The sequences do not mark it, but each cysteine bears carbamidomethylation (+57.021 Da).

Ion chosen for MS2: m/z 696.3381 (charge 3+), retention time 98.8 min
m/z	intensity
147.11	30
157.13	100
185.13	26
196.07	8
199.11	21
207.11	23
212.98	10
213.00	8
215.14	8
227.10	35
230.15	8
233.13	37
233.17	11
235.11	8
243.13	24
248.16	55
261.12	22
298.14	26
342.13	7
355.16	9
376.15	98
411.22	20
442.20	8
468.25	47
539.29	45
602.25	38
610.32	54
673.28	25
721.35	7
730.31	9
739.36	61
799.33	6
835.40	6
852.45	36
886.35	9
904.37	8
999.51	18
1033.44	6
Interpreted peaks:
ion	m/z
y1	147.11
a2	157.13
b2	185.13
internal PE-28	199.11
internal SF-28	207.11
internal LE-28	215.14
internal PE	227.10
y2-18	230.15
internal PY-28	233.13
internal SF	235.11
internal LE	243.13
y2	248.16
internal PY	261.12
internal PEA	298.14
internal DPE	342.13
internal PEAG	355.16
internal PYD	376.15
y3	411.22
internal PEAGS	442.20
y4	468.25
y5	539.29
internal PYDPE	602.25
y6	610.32
internal PYDPEA	673.28
y7-18	721.35
y7	739.36
y8	852.45
y9	999.51
Best hit: ALPYDPEAGSSFLEAAGYTK 0.99
PTMs: none; Precursor mass error: +1.4 ppm; Intensity explained: 92%; Backbone bonds with an ion: 10 of 19; Measured neutral mass: 2085.992 Da; Order not shown by the fragments: A1-L2, P3-S11

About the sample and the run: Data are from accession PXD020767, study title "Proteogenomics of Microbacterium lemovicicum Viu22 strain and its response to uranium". Organism of origin: Microbacterium sp. LEw-1055. The digesting enzyme was trypsin. The peptides were measured on Q Exactive HF.